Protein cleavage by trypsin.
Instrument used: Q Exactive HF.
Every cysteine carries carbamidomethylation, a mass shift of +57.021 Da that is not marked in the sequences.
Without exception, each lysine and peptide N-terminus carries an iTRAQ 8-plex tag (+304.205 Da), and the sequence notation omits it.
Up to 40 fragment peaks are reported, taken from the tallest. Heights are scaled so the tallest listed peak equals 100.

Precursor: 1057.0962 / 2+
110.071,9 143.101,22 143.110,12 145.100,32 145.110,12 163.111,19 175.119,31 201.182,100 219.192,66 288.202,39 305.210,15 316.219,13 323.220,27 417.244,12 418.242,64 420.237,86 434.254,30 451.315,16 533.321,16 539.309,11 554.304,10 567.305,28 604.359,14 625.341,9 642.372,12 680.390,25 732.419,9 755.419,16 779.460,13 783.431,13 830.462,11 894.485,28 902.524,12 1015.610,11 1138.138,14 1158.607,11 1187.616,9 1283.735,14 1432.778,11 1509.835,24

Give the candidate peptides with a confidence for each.
EVAQGLLISDGSGMK, 0.99

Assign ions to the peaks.
451.315 [y(1)], 783.431 [y(5)], 1509.835 [y(12)], 755.419 [y(12)²⁺], 434.254 [b(1)], 533.321 [b(2)], 604.359 [b(3)], 732.419 [b(4)], 902.524 [b(6)], 1015.610 [b(7)], 305.210 [tag ion]

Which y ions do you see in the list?
y1, y5 and y12.

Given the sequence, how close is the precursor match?
Using the theoretical m/z of 1057.0928, one obtains an error of +3.2 ppm.

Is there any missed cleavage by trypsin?
No missed cleavages.